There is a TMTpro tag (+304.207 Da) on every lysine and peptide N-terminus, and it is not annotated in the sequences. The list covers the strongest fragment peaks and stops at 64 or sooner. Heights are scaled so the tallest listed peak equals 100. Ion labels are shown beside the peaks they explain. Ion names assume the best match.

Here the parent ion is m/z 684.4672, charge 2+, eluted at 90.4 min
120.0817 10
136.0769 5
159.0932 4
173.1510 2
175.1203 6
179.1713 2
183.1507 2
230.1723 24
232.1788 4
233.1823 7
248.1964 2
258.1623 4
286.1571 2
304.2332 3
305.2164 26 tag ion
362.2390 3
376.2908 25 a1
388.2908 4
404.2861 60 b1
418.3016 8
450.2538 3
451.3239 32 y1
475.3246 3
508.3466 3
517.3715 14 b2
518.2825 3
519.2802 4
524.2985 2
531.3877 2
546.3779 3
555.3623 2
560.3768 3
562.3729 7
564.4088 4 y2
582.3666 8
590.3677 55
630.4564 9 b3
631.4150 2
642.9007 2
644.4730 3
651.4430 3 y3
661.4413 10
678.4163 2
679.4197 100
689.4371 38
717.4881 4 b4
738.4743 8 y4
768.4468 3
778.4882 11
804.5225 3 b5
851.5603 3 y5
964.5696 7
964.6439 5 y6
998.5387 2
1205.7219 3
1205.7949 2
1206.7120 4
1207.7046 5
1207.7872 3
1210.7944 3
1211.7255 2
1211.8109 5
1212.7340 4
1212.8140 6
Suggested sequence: VLLSSLK
Est. probability: 50%
Other contenders: VLISSLK [50%]
Observed mass: 1366.920 Da

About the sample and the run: The analysed material came from Mus musculus. Recorded for this sample: run type: fraction series; material: neocortex; fraction: basic pH fraction 42. The proteins had been digested by trypsin. Acquired on Orbitrap Exploris 480 with HCD.